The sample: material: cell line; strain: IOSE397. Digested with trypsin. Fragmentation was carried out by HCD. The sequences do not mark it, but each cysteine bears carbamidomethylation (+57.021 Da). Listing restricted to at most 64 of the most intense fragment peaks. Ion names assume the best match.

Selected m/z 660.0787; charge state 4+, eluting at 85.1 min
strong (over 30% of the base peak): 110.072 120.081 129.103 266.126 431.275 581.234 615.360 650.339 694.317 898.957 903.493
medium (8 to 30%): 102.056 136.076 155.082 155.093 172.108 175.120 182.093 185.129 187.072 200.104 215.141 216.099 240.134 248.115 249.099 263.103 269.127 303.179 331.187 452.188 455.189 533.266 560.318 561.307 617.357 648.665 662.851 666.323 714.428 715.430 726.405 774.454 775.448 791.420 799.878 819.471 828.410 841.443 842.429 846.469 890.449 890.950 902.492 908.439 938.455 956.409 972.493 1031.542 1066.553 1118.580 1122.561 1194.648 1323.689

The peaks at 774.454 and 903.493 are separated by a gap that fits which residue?
A gap of 129.039 fits glutamate (E), residue mass 129.043.

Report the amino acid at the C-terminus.
Lysine, written K.

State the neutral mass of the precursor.
Computed: 2636.286 Da. Method: (m/z − 1.00728) × 4.

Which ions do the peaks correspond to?
102.056 -> immonium E, 110.072 -> immonium H, 120.081 -> immonium F, 129.103 -> y1-H2O, 136.076 -> immonium Y, 187.072 -> internal EG, 215.141 -> internal IT, 248.115 -> b2-H2O, 249.099 -> b2-NH3, 263.103 -> internal FD, 266.126 -> b2, 331.187 -> y5²⁺, 431.275 -> y3, 452.188 -> b4, 560.318 -> y4, 561.307 -> y13³⁺, 581.234 -> b5, 648.665 -> y15³⁺, 666.323 -> a6, 694.317 -> b6, 726.405 -> y11²⁺, 774.454 -> y6, 841.443 -> y13²⁺, 890.449 -> y14-NH3²⁺, 890.950 -> y14-NH3²⁺+i, 898.957 -> y14²⁺, 903.493 -> y7, 956.409 -> b8, 972.493 -> y15²⁺, 1066.553 -> y8, 1194.648 -> y9, 1323.689 -> y10

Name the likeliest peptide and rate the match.
HQEGEIFDTEKEKYEITEQRK (prob. 99%)

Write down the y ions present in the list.
y3, y4, y5, y6, y7, y8, y9, y10, y11, y13, y14 and y15.

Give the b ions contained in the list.
b2, b4, b5, b6 and b8.

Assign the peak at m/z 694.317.
Assignment for m/z 694.317: b6, i.e. the first 6 residues (HQEGEI), charge 1+.

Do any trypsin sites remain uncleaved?
3, on the C-terminal side of K11, K13 and R20.